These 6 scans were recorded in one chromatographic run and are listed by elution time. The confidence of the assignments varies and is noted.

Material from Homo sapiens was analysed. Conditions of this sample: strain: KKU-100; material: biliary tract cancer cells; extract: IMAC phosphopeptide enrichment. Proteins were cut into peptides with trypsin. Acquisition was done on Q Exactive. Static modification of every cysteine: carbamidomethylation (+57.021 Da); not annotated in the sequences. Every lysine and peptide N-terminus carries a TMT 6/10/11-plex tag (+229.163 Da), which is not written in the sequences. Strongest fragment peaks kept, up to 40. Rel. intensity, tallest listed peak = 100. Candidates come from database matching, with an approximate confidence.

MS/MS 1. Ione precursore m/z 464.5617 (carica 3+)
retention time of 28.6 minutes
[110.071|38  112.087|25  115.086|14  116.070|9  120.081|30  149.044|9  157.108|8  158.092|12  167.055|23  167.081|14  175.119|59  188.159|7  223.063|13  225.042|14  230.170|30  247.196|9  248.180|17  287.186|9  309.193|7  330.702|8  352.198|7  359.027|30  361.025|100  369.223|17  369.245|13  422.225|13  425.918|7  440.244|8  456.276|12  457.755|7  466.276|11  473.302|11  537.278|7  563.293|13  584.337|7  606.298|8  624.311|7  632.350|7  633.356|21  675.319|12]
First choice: RSQS[Phospho]SSQFR
Match probability: 0.70
Not ruled out: RSQSS[Phospho]SQFR (0.15)
Same sequence; the site is what is uncertain.
Precursor neutral mass: 1390.663 Da
Peak labels for the first candidate: R-NH3 immonium (112.087); F immonium (120.081); y_1-H2O (157.108); y_1-NH3 (158.092); y_1 (175.119); intact tag (230.170); b_2-NH3 (456.276); b_2 (473.302); y_4 (537.278); b_3-NH3 (584.337); y_5-H2O (606.298); y_5 (624.311)

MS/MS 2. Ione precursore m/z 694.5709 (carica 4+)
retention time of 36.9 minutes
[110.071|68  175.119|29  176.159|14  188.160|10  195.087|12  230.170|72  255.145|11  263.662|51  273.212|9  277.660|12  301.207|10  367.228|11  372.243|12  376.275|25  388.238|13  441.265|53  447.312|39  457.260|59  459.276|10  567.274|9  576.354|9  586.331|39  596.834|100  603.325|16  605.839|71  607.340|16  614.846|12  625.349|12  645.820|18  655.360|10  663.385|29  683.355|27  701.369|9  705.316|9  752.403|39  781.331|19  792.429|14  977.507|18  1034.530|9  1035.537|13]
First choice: SAS[Phospho]PEVSEGHENQHGQESEAK
Match probability: 0.90
Not ruled out: none
Mods: phosphorylation on S3
Explained intensity: 38%
Precursor neutral mass: 2774.254 Da
Order taken from the database: S1-A2, S3-E5, V6-H14, G15-Q16
Peak labels: H immonium (110.071); intact tag (230.170); y_1 (376.275); b_2 (388.238); y_2 (447.312); b_3-H3PO4 (457.260); y_3 (576.354); y_4 (663.385); b_5-H3PO4 (683.355); b_5 (781.331); y_5 (792.429); y_7 (977.507)

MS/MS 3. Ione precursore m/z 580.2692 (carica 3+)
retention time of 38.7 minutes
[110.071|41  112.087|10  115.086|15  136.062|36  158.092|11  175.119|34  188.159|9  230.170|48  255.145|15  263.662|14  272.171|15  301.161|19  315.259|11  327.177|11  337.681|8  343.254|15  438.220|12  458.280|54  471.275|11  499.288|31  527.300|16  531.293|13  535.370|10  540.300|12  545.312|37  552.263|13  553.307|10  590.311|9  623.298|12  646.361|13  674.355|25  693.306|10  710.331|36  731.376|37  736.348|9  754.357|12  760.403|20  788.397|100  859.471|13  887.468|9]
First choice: IDSEGGVSANHTS[Phospho]R
Match probability: 0.55
Not ruled out: IDSEGGVSANHT[Phospho]SR (0.30); IDSEGGVS[Phospho]ANHTSR (0.10)
Same sequence; the site is what is uncertain.
Precursor neutral mass: 1737.786 Da
Peak labels for the first candidate: H immonium (110.071); R-NH3 immonium (112.087); y_1-NH3 (158.092); y_1 (175.119); intact tag (230.170); a_1 (315.259); b_1 (343.254); b_2 (458.280); b_3-H2O (527.300); b_3 (545.312); a_4 (646.361); b_4 (674.355); b_5 (731.376); y_7-H3PO4 (754.357); a_6 (760.403); b_6 (788.397); a_7 (859.471); b_7 (887.468)

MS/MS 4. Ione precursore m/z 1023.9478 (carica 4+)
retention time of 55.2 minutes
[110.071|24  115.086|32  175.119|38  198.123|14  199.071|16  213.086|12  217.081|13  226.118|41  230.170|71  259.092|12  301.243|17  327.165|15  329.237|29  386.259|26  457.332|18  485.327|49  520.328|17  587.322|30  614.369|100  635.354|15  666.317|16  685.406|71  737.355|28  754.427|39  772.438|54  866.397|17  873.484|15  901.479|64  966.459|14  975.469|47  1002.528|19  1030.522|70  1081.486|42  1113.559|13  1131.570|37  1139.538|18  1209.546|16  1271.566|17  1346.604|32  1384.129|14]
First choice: VGVEASEETPQTSSSSARPGT[Phospho]PS[Phospho]DHQSQEASQFER
Match probability: 0.10
Not ruled out: VGVEASEETPQTS[Phospho]SSSARPGT[Phospho]PSDHQSQEASQFER (0.05); VGVEASEETPQTSS[Phospho]SSARPGT[Phospho]PSDHQSQEASQFER (0.05); VGVEASEETPQTSSS[Phospho]SARPGT[Phospho]PSDHQSQEASQFER (0.05); something else (0.75)
Same sequence; the site is what is uncertain.
Precursor neutral mass: 4091.762 Da
Peak labels for the first candidate: H immonium (110.071); y_1 (175.119); int SE-H2O (199.071); int SE (217.081); y_3++ (226.118); intact tag (230.170); int EE (259.092); a_1 (301.243); int TPQ (327.165); b_1 (329.237); b_2 (386.259); a_3 (457.332); b_3 (485.327); b_4 (614.369); y_5 (666.317); b_5 (685.406); y_6 (737.355); b_6-H2O (754.427); b_6 (772.438); y_7 (866.397); a_7 (873.484); b_7 (901.479); a_8 (1002.528); b_8 (1030.522); y_9 (1081.486); b_9-H2O (1113.559); b_9 (1131.570); y_10 (1209.546); y_11 (1346.604)

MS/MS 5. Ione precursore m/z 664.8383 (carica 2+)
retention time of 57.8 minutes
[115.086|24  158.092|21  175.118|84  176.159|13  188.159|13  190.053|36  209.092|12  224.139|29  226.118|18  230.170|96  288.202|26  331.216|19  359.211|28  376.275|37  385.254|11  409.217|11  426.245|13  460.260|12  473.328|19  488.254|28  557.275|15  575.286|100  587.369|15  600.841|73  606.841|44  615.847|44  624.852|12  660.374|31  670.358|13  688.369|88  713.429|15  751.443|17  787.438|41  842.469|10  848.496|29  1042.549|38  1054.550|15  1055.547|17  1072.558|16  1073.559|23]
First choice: EESIVSS[Phospho]LR
Match probability: 0.80
Not ruled out: EESIVS[Phospho]SLR (0.20)
Same sequence; the site is what is uncertain.
Precursor neutral mass: 1327.662 Da
Peak labels for the first candidate: y_1-NH3 (158.092); y_1 (175.118); intact tag (230.170); y_2 (288.202); a_1 (331.216); b_1 (359.211); a_2 (460.260); b_2 (488.254); b_3-H2O (557.275); b_3 (575.286); precursor-H3PO4++ (615.847); a_4 (660.374); b_4-H2O (670.358); b_4 (688.369); b_5 (787.438)

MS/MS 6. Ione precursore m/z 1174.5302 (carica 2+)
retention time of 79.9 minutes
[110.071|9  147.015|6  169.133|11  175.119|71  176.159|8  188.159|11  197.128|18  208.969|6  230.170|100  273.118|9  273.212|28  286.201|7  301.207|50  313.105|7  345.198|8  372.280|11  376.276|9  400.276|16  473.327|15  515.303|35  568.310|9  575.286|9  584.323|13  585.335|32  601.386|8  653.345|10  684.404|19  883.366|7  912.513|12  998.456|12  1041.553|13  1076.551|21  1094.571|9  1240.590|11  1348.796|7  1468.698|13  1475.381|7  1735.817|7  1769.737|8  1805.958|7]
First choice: AVDS[Phospho]SS[Phospho]EEIEVEVPVVDR
Match probability: 0.40
Not ruled out: AVDS[Phospho]S[Phospho]SEEIEVEVPVVDR (0.35); AVDSS[Phospho]S[Phospho]EEIEVEVPVVDR (0.20)
Same sequence; the site is what is uncertain.
Precursor neutral mass: 2347.046 Da
Peak labels for the first candidate: int VP-CO (169.133); y_1 (175.119); int VP (197.128); intact tag (230.170); y_2-NH3 (273.118); a_1 (273.212); b_1 (301.207); a_2 (372.280); b_2 (400.276); b_3 (515.303); y_5-NH3 (568.310); b_4-H3PO4 (584.323); y_5 (585.335); y_6 (684.404); y_8 (912.513); y_9 (1041.553)